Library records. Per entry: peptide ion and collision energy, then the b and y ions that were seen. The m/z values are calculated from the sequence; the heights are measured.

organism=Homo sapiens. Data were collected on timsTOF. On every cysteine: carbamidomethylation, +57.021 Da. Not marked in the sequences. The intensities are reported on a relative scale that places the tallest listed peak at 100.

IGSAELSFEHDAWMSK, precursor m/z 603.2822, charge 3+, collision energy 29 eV
```text
458.225/48% <b5>
551.265/59% <y4>
571.309/47% <b6>
619.269/100% <y10^2>
675.811/84% <y11^2>
737.329/50% <y6>
831.367/61% <b15^2>
1237.531/10% <y10>
1350.615/52% <y11>
```

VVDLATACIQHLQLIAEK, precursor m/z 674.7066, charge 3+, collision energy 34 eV
```text
199.144/45% <b2>
314.171/18% <b3>
347.193/56% <y3>
427.255/83% <b4>
460.277/49% <y4>
476.285/52% <y8^2>
573.361/100% <y5>
676.871/41% <y11^2>
712.390/56% <y12^2>
762.914/98% <y13^2>
798.432/72% <y14^2>
814.503/52% <y7>
854.974/63% <y15^2>
912.488/60% <y16^2>
962.022/52% <y17^2>
```

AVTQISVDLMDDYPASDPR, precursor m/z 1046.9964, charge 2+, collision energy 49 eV
```text
272.160/64% <b3>
272.172/67% <y2>
400.219/100% <b4>
513.303/58% <b5>
545.268/8% <y5>
642.321/42% <y6>
699.404/53% <b7>
805.384/40% <y7>
814.430/80% <b8>
920.411/51% <y8>
927.515/40% <b9>
1035.438/35% <y9>
1279.562/51% <y11>
1394.589/8% <y12>
1493.658/36% <y13>
1580.690/61% <y14>
```

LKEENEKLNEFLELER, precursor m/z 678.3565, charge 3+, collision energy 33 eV
```text
546.288/34% <y4>
614.314/38% <b5>
645.856/70% <y10^2>
659.372/26% <y5>
743.357/34% <b6>
767.399/100% <y12^2>
806.441/28% <y6>
831.920/74% <y13^2>
871.452/14% <b7>
896.442/20% <y14^2>
935.483/26% <y7>
1162.610/26% <y9>
```

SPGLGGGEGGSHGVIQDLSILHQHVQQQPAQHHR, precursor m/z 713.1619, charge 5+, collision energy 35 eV
```text
242.114/57% <b3>
312.178/84% <y2>
355.198/47% <b4>
373.196/100% <y6^2>
449.237/26% <y3>
525.734/58% <b13^2>
565.284/66% <y9^2>
575.268/64% <b14^2>
577.295/56% <y4>
614.818/26% <y10^2>
631.810/50% <b15^2>
648.332/72% <y5>
655.305/49% <b8>
683.348/32% <y11^2>
745.385/80% <y6>
747.377/45% <y12^2>
753.353/77% <b17^2>
769.348/30% <b10>
815.907/51% <y13^2>
872.449/47% <y14^2>
873.444/49% <y7>
972.507/74% <y16^2>
1001.502/37% <y8>
1029.049/36% <y17^2>
1365.688/20% <y11>
```

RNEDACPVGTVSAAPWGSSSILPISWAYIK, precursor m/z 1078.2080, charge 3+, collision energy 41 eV
```text
545.818/89% <y9^2>
600.277/95% <b11^2>
746.289/65% <b6>
977.545/47% <y8>
1090.630/32% <y9>
1100.479/100% <b10>
```

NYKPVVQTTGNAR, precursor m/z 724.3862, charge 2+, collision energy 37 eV
```text
278.114/27% <b2>
406.208/13% <b3>
417.220/21% <y4>
503.261/30% <b4>
602.330/15% <b5>
619.316/14% <y6>
701.398/18% <b6>
747.374/20% <y7>
829.457/19% <b7>
846.443/14% <y8>
930.504/16% <b8>
945.511/25% <y9>
1042.564/100% <y10>
```

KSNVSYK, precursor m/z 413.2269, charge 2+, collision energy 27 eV
```text
310.176/20% <y2>
397.208/31% <y3>
429.246/12% <b4>
496.277/43% <y4>
516.278/29% <b5>
610.320/10% <y5>
679.341/31% <b6>
697.352/100% <y6>
```

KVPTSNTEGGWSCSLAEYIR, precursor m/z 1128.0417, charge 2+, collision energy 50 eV
```text
451.266/54% <y3>
627.346/30% <b6>
651.346/100% <y5>
728.394/61% <b7>
764.430/33% <y6>
857.436/33% <b8>
```

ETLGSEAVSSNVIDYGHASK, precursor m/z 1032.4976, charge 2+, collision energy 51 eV
```text
442.241/51% <y4>
499.262/57% <y5>
617.278/59% <b6>
662.326/43% <y6>
688.315/47% <b7>
777.353/50% <y7>
787.383/34% <b8>
874.415/100% <b9>
890.437/81% <y8>
989.505/19% <y9>
1103.548/77% <y10>
1174.559/33% <b12>
1277.612/36% <y12>
1376.680/23% <y13>
```

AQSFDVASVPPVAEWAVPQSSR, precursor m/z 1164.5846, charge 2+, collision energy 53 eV
```text
549.230/49% <b5>
574.294/91% <y5>
648.299/26% <b6>
673.363/19% <y6>
719.336/23% <b7>
806.368/57% <b8>
905.436/36% <b9>
930.479/100% <y8>
1130.559/12% <y10>
1423.733/23% <y13>
1609.833/51% <y15>
```

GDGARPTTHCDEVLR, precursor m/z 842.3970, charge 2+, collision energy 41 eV
```text
457.215/100% <b5>
516.314/58% <y4>
655.316/77% <b7>
756.363/87% <b8>
791.372/86% <y6>
```

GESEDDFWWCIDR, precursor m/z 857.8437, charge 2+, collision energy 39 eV
```text
274.103/64% <b3>
290.146/60% <y2>
403.146/29% <b4>
403.230/85% <y3>
518.173/50% <b5>
563.261/100% <y4>
633.200/30% <b6>
749.340/54% <y5>
780.268/40% <b7>
935.419/95% <y6>
966.348/24% <b8>
1082.488/22% <y7>
1197.515/14% <y8>
1312.542/12% <y9>
1425.542/32% <b11>
1441.584/50% <y10>
```

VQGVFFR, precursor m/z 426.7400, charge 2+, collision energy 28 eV
```text
228.134/19% <b2>
285.156/35% <b3>
322.187/29% <y2>
469.256/31% <y3>
568.324/42% <y4>
625.346/100% <y5>
753.404/81% <y6>
```